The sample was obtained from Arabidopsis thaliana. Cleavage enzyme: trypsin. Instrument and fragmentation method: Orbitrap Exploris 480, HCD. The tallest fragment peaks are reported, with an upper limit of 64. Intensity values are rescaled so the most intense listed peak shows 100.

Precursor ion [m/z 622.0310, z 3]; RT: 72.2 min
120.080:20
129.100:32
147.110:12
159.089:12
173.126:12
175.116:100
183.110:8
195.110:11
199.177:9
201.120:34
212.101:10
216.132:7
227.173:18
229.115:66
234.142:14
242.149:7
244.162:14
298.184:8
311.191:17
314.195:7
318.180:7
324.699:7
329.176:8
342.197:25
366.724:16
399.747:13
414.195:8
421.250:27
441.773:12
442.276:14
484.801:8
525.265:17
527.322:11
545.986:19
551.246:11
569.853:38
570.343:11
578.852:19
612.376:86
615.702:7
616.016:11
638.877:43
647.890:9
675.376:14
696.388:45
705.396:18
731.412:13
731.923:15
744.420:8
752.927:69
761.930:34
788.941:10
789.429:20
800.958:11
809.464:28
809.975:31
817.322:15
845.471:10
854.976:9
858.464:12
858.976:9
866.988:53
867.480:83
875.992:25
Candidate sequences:
  IDILDQALLRPGRIDR (confidence 90%)
Chemical formula: C81H142N26O24 | Precursor error: +1.1 ppm | Intensity explained: 54% | Bonds covered: 7 of 15 | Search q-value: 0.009 | Precursor neutral mass: 1863.071 Da | Order not fixed by the main ion series: Q6-R13, I14-D15
Marked peaks: 175.116 = y_1; 199.177 = internal-IL-CO; 201.120 = a_2; 227.173 = internal-IL; 229.115 = b_2; 342.197 = b_3; 545.986 = y_14+++; 616.016 = prec-H2O+++; 638.877 = y_11-H2O++; 647.890 = y_11++; 696.388 = y_6-NH3; 705.396 = y_12++; 731.412 = b_13++; 752.927 = y_13-H2O++; 761.930 = y_13++; 809.464 = y_14-H2O++; 809.975 = y_14-NH3++; 845.471 = b_15++; 866.988 = y_15-H2O++; 867.480 = y_15-NH3++; 875.992 = y_15++